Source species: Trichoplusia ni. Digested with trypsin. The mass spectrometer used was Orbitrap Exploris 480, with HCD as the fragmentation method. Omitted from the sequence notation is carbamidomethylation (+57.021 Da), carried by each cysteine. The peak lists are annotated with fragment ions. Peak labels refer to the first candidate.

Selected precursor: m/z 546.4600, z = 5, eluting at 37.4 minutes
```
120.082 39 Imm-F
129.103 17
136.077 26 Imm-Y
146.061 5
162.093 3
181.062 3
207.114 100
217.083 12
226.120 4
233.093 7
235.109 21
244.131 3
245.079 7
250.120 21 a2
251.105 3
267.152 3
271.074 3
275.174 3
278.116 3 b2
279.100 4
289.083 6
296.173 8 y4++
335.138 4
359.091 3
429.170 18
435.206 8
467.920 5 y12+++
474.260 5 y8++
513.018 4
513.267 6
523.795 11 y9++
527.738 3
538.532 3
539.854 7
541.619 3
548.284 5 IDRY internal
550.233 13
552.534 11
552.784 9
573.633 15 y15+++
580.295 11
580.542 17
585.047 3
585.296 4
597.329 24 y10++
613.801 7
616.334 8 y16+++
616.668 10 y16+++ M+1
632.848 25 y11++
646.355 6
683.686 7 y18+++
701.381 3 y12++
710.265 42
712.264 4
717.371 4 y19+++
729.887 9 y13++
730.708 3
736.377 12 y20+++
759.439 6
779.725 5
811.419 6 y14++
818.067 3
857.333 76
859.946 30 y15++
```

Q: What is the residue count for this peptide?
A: Number of residues: 24.

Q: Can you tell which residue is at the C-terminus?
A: R, that is, arginine.

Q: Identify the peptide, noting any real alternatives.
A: NYDEGTSDKPYGHAFVAGIDRYPR [firm]

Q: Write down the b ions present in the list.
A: b2.

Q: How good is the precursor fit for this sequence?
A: The computed m/z is 546.4608; the error is therefore -1.5 ppm.

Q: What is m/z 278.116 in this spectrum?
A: Peak at m/z 278.116, assigned b2: the first 2 residues (NY), charge 1+.